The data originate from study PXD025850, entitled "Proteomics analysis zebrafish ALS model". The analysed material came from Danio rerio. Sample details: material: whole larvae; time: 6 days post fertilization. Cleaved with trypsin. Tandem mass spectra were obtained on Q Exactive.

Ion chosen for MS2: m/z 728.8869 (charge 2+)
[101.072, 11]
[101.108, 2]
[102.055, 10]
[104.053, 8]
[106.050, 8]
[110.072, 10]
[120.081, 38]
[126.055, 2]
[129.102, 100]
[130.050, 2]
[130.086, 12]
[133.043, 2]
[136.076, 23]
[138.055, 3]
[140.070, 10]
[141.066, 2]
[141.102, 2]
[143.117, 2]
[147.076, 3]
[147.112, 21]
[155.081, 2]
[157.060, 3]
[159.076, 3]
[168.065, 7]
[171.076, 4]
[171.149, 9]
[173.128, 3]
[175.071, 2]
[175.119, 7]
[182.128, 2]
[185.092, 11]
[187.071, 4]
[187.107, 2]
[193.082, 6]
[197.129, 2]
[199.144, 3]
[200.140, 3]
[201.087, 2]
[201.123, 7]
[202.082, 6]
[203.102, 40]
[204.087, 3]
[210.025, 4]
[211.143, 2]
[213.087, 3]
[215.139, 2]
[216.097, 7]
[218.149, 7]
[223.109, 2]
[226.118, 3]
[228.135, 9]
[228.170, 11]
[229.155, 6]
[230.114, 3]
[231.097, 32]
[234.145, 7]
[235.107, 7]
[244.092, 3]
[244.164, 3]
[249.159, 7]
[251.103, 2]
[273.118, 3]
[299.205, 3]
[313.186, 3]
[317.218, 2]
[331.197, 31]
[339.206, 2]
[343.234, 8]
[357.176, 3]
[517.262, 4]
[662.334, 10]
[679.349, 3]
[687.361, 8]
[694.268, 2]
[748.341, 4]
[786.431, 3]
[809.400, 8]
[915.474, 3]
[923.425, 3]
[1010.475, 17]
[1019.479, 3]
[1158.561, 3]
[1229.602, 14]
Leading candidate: VKAENEVGLGEPSK
Probability correct: 99%
Alternatives: none found
Modified residues: none
Chemical formula: C62H105N17O23
Monoisotopic mass: 1455.7569 Da
Explained intensity: 39%
Bonds covered: 10 of 13
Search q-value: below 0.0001
Source protein: Titin isoform X1 (ttn.2, A0AC58GHF7)
Species: Danio rerio
Neutral mass: 1455.759 Da
Stretches of unproven order: E4-N5, G8-L9, G10-E11
Matched peaks: immonium K at 101.108 | immonium E at 102.055 | y1-H2O at 129.102 | y1-NH3 at 130.086 | y1 at 147.112 | b2-NH3 at 211.143 | GLG internal at 228.135 | b2 at 228.170 | y2 at 234.145 | b3 at 299.205 | y3-H2O at 313.186 | y3 at 331.197 | GLGE internal at 357.176 | y5 at 517.262 | y13++ at 679.349 | y7 at 687.361 | y8 at 786.431 | b8-H2O at 809.400 | y9 at 915.474 | y11 at 1158.561 | y12 at 1229.602